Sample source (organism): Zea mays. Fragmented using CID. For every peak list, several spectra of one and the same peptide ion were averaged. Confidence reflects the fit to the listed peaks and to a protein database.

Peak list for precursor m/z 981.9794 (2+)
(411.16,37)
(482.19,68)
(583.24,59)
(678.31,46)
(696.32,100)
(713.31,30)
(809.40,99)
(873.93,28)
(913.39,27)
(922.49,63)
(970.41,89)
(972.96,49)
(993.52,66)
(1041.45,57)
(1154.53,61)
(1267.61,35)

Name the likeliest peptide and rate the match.
1. SEGHATIILAGAEYGSGSSR: confident

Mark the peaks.
411.16: b(4)
482.19: b(5)
583.24: b(6)
678.31: b(7)-H2O
696.32: b(7)
713.31: y(7)
809.40: b(8)
873.93: y(18)^2+
913.39: y(9)
922.49: b(9)
970.41: y(10)
972.96: prec-H2O^2+
993.52: b(10)
1041.45: y(11)
1154.53: y(12)
1267.61: y(13)

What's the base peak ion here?
m/z 696.32: b(7), the first 7 residues (SEGHATI), charge 1+.